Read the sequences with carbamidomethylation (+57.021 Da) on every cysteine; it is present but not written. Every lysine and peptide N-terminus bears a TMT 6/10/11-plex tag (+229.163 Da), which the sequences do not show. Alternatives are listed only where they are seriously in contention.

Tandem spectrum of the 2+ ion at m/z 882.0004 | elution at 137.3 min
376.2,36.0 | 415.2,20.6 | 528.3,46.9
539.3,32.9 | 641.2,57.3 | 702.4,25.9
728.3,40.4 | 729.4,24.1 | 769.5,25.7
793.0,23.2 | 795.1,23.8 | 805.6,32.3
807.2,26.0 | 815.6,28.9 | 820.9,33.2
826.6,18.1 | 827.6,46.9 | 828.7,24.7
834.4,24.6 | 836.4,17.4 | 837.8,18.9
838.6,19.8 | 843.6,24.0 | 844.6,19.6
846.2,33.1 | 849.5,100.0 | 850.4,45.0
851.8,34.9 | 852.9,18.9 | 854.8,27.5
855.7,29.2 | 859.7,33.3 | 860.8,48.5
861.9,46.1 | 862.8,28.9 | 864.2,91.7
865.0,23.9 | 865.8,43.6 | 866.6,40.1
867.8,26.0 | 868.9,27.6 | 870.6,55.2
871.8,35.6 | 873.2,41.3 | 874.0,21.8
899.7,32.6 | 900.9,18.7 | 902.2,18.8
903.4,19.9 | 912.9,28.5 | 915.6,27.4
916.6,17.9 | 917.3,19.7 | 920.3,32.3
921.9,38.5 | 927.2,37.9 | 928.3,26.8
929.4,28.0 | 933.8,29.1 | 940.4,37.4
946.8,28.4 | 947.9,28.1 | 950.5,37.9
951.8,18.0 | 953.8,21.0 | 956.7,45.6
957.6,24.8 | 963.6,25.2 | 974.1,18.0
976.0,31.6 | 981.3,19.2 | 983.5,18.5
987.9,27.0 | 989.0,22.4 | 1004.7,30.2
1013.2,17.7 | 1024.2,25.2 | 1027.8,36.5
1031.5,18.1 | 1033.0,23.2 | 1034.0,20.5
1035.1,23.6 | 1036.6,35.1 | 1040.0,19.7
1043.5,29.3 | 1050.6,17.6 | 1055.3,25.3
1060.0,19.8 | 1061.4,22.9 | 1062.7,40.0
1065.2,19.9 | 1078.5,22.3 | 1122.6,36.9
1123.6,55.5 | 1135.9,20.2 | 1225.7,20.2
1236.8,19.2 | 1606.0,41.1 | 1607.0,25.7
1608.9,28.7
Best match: GQLLSWFYYK (prob. 90%)
Mods: only the fixed ones
Theoretical neutral mass: 1761.9860 Da
Error: +0.2 ppm
Observed mass: 1761.986 Da
Peak annotations: y1+ at 376.2, y2+ at 539.3, y3+ at 702.4, y4+ at 849.5, y6+ at 1122.6, b2+ at 415.2, b3+ at 528.3, b4+ at 641.2, b5+ at 728.3, b7+ at 1061.4, b7-H2O+ at 1043.5, p-H2O++ at 873.2, b5+ isotope at 729.4, y4+ isotope at 850.4

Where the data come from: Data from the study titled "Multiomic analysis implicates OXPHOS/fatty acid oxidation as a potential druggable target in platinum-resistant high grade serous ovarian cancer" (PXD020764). The biological source of the sample is Homo sapiens. Sample conditions: material: cells; health: high grade serous ovarian cancer; extract: acetyl-lysine peptide enrichment (acetylome); multiplexed conditions: cell line pairs (platinum-sensitive and resistant), carboplatin 8 h, 24 h or vehicle, plus bridge channel. Proteins were subjected to digestion with trypsin. Note that the data were acquired on Orbitrap Fusion with CID fragmentation. Fragments were measured at unit resolution, so match them within 0.5 m/z.